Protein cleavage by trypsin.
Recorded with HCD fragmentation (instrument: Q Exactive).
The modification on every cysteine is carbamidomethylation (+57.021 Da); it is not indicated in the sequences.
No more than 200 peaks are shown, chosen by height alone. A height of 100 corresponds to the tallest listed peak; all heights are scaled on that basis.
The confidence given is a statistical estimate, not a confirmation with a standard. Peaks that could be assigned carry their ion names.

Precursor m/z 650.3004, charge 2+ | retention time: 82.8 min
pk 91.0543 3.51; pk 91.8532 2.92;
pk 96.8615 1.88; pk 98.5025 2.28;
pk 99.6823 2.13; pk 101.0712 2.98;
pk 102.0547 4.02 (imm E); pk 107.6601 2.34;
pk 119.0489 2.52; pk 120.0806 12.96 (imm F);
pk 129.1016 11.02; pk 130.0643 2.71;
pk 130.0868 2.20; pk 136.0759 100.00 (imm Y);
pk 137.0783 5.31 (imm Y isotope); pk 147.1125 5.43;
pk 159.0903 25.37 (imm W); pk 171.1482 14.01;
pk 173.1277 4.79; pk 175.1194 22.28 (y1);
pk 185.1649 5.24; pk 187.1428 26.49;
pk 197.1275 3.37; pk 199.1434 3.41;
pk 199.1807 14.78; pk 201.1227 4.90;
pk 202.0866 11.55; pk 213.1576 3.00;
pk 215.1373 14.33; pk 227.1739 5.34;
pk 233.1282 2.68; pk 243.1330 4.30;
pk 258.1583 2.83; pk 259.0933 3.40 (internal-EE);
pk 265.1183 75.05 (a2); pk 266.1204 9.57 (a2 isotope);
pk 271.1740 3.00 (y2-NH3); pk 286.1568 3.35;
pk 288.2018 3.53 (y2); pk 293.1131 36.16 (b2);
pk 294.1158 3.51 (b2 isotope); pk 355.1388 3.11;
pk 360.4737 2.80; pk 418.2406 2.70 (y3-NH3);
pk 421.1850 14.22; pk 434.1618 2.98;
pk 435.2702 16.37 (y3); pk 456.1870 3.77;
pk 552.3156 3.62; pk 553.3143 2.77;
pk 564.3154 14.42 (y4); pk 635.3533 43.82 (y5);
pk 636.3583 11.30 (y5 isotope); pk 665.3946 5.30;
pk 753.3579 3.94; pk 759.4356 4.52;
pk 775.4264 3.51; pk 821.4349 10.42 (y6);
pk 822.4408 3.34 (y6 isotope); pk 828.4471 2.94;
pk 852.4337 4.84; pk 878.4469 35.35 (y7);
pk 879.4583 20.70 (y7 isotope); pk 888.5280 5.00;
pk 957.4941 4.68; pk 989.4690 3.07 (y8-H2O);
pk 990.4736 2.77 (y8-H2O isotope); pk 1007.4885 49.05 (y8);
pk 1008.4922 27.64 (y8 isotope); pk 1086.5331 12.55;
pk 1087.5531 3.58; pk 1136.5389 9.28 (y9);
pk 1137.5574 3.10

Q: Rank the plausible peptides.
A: YEEGWAEFIR [99%]

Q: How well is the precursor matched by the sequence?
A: The calculated m/z is 650.3039, so the error is -5.3 ppm.

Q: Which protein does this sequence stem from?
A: Pre-rRNA-processing protein ESF2 (ESF2, P53743), residues 167 to 176.

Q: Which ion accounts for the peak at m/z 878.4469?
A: The ion observed at m/z 878.4469 is y7. It represents the last 7 residues (GWAEFIR), charge 1+.

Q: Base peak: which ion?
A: The ion at m/z 136.0759 is imm Y, corresponding to the immonium ion of tyrosine.